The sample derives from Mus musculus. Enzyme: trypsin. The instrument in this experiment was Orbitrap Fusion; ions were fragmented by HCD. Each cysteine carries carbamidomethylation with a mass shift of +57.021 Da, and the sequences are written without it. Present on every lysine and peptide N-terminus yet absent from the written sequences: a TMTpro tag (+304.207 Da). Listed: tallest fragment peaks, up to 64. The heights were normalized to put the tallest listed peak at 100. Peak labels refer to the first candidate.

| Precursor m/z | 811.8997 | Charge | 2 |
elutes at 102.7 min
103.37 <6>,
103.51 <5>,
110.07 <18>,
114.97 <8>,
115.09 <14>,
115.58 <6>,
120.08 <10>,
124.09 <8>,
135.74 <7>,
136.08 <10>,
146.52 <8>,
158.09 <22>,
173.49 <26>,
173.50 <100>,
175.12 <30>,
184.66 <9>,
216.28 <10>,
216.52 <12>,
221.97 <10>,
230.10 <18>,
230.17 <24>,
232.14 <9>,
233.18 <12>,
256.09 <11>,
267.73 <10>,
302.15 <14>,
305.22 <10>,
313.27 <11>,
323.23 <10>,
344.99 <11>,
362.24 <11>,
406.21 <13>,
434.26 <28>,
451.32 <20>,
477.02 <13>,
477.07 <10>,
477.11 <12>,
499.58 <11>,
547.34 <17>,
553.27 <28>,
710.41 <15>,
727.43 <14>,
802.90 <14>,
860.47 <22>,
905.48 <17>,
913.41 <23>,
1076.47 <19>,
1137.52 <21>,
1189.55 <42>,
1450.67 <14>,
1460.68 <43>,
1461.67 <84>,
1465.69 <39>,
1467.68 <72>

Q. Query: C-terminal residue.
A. That is arginine (R).

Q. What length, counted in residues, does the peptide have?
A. It contains 12 residues.

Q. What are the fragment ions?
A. 175.12 y1 +R, 232.14 y2 +G, 406.21 y4 +SS, 553.27 y5 +F, 913.41 y9, 1076.47 y10 +Y, 1189.55 y11 +L, 434.26 b1 +E, 547.34 b2 +L, 710.41 b3 +Y, 158.09 y1-17, 302.15 y3-17, 802.90 precursor-18^2, 120.08 imm F, 136.08 imm Y, 305.22 whole tag

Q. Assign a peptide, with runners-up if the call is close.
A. ELYSSGEFSSGR
Confidence in the match: good

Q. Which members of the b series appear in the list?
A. b1, b2 and b3.

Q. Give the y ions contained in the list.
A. y1, y2, y4, y5, y9, y10 and y11.

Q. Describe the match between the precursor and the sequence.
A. Error -3.7 ppm vs. calculated m/z 811.9027.